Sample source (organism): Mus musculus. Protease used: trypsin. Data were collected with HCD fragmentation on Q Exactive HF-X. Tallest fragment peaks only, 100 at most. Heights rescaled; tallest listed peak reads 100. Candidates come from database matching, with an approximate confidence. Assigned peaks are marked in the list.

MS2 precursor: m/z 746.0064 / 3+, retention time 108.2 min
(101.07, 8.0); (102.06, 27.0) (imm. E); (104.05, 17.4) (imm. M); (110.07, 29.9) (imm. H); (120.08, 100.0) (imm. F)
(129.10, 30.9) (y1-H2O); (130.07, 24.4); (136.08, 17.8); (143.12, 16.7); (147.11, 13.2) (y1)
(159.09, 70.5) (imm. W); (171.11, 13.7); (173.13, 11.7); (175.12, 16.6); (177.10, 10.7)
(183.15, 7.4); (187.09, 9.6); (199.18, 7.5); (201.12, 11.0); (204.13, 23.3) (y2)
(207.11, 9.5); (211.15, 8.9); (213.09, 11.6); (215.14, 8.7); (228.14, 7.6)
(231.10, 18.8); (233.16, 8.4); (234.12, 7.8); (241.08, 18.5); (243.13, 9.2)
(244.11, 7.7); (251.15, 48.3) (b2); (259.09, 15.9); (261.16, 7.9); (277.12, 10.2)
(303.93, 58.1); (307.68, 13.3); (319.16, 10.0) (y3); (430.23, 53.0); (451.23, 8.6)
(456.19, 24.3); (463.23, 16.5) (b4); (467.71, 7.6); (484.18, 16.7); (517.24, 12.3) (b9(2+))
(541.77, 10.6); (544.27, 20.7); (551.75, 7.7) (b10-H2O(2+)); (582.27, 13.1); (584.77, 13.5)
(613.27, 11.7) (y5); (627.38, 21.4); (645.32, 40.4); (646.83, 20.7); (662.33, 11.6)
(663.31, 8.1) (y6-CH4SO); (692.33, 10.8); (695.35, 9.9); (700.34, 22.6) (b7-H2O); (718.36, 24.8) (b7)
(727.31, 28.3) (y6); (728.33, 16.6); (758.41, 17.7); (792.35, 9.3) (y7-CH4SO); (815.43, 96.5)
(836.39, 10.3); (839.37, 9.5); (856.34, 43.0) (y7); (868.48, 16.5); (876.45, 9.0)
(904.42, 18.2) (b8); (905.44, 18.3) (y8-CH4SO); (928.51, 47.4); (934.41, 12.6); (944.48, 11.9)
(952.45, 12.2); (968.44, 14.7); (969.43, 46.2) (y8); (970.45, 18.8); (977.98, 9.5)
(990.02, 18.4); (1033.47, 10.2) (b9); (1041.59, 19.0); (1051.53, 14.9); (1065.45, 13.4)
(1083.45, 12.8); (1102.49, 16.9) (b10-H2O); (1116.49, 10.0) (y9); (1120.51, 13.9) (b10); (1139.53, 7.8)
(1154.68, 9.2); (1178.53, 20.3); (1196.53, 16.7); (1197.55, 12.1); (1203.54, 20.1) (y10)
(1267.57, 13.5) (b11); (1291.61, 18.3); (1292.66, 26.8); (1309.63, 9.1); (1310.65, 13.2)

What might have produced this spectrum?
LHPDPGTWESFLENFM(+15.99)DGK, firm

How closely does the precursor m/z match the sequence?
The m/z calculates to 746.0054, so the error is +1.4 ppm.